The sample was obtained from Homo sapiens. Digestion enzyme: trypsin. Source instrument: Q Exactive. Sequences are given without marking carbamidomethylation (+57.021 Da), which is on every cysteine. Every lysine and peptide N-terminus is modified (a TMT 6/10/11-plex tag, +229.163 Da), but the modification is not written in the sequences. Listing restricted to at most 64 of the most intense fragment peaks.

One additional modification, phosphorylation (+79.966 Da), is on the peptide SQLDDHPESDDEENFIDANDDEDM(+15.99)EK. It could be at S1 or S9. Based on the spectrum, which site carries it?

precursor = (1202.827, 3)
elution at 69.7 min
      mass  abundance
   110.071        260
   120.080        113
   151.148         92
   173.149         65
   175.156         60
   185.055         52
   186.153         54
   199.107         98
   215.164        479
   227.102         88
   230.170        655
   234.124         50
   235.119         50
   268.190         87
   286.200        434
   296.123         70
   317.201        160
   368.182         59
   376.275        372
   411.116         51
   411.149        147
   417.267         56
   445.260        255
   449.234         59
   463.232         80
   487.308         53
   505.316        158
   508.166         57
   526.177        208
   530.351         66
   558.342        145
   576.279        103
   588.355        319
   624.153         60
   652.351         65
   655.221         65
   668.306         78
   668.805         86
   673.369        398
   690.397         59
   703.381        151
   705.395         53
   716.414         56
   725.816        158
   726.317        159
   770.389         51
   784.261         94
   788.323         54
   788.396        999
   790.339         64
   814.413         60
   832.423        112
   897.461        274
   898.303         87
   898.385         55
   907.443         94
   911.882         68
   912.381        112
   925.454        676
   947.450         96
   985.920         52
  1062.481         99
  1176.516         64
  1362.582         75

The modification must be on S9, not on S1, to fit b4 at 673.369, b5 at 788.396 and b6 at 925.454. The modification is on S9: SQLDDHPES(+79.97)DDEENFIDANDDEDM(+15.99)EK.

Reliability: confident, 99%
Annotated peaks: imm. H 110.07, imm. F 120.08, PE-CO internal 199.11, PE internal 227.10, intact tag 230.17, HP internal 235.12, b1 317.20, y1 376.28, a2 417.27, b2 445.26, b6^2 463.23, y2-H2O 487.31, y2 505.32, a3 530.35, b3 558.34, b8^2 576.28, y3-CH4SO 588.36, PES(+79.97)DD internal 624.15, y3 652.35, b10-H3PO4^2 668.31, b10-H3PO4^2 13C 668.81, b4 673.37, y4-CH4SO 703.38, b11-H3PO4^2 725.82, b11-H3PO4^2 13C 726.32, b5-H2O 770.39, b5 788.40, b12-H3PO4^2 790.34, y5-CH4SO 832.42, a6 897.46, b6-H2O 907.44, b14-H3PO4^2 911.88, b14-H3PO4^2 13C 912.38, b6 925.45, y6-CH4SO 947.45, y7-CH4SO 1062.48, y8-CH4SO 1176.52, y10-CH4SO 1362.58